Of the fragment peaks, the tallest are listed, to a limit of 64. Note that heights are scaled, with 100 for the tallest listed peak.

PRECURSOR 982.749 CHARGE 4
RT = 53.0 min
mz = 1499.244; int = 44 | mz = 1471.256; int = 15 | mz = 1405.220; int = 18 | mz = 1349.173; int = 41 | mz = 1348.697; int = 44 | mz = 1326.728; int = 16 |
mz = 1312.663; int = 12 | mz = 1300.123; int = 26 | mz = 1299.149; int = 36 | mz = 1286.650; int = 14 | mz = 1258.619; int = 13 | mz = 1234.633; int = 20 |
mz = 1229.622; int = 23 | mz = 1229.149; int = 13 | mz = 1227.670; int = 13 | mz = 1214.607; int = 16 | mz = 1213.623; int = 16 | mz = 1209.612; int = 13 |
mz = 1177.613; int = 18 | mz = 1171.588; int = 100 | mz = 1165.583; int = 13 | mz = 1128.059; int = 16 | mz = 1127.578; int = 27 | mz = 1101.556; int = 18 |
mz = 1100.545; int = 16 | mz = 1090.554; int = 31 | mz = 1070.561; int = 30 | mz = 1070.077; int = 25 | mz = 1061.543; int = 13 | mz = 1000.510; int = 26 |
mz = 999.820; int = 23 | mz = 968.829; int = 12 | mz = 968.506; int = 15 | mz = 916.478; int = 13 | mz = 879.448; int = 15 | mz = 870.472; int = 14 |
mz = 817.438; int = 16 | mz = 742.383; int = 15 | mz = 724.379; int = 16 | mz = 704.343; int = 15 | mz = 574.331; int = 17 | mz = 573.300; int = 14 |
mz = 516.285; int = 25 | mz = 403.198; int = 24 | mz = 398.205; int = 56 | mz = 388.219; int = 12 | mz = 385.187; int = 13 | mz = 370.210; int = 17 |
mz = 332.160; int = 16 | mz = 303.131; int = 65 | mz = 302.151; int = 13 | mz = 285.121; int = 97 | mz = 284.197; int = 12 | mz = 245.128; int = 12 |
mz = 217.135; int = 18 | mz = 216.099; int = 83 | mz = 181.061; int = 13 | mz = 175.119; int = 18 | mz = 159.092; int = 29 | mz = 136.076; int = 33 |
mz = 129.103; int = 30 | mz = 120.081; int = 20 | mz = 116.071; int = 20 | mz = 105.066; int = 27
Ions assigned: 175.119 y1; 742.383 y6; 870.472 y7; 1100.545 y9; 1213.623 y10; 1326.728 y11; 1070.077 y19++; 1127.578 y20++; 1234.633 y22++; 1299.149 y23++; 1348.697 y24++; 1405.220 y25++; 1499.244 y27++; 999.820 y27+++; 1171.588 y32+++; 216.099 b2; 303.131 b3; 1061.543 y19-NH3++; 285.121 b3-H2O; 398.205 b4-H2O; 1101.556 b11-H2O; 1214.607 b12-H2O; 1349.173 b26-H2O++; 217.135 internal-PF-CO; 245.128 internal-PF; 332.160 internal-PFS; 403.198 internal-PFSA; 516.285 internal-PFSAL; 120.081 immonium F; 136.076 immonium Y
Proposed peptides:
- SQSLPFSALGMLVEDVDGDGKNEVLLLDDKAVYAYR | 90%
PTMs: none | Elemental formula: C174H275N43O58S | Calculated monoisotopic mass: 3926.9612 Da | Bond coverage: 16 of 35 | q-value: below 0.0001 | Source protein: FG-GAP repeat protein (DVU_3190, Q725K4) | Location: 202-237 | Taxon: Nitratidesulfovibrio vulgaris

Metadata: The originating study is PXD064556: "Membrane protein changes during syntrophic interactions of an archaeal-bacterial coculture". The study covers Nitratidesulfovibrio vulgaris str. Hildenborough and Methanococcus maripaludis S2. Experimental condition: material: whole cells; medium: CCMA medium, anaerobic, 37 °C; time: stationary phase. Cleavage enzyme: trypsin. Note that the data were acquired on Orbitrap Exploris 480 with HCD fragmentation.